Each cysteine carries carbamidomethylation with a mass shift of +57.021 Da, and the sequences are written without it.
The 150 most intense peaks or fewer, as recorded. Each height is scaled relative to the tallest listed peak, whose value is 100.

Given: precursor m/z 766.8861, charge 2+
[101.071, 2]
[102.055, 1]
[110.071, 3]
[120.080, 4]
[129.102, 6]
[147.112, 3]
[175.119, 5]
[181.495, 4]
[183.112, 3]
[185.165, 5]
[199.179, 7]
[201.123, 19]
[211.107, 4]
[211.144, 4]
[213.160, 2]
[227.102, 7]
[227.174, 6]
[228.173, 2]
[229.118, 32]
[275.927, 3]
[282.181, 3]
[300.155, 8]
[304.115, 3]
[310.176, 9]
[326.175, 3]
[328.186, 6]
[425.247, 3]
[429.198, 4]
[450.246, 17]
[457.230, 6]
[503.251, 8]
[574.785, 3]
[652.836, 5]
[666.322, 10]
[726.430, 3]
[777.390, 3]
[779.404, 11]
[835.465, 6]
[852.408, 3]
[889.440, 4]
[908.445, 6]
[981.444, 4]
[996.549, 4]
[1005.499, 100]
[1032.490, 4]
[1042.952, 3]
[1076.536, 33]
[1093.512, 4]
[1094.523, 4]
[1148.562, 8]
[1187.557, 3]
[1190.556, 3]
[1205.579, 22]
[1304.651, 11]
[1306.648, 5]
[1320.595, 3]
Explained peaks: 175.119: y_1, 450.246: y_4, 666.322: y_6, 779.404: y_7, 908.445: y_8, 1005.499: y_9, 503.251: y_9(2+), 1076.536: y_10, 1205.579: y_11, 1304.651: y_12, 229.118: b_2, 328.186: b_3, 457.230: b_4, 211.107: b_2-18, 310.176: b_3-18, 102.055: a_1, 201.123: a_2, 227.102: internal PE, 300.155: internal VEA, 120.080: imm. F
Match: EVVEAPELTDFGAR (99%)
Precursor mass error: +3.8 ppm
Cleavages seen: 9 of 13
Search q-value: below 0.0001
Protein: Uncharacterized protein (TGME49_203980, S8GE08)
Protein positions: 562-575
Species: Toxoplasma gondii
Observed mass: 1531.758 Da

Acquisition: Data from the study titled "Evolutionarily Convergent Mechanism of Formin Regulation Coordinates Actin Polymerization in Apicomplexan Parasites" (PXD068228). Origin (species): Toxoplasma gondii ME49. Sample conditions: strain: ME49; extract: in-gel tryptic digest. The digest was prepared with trypsin. The instrument was Orbitrap Eclipse.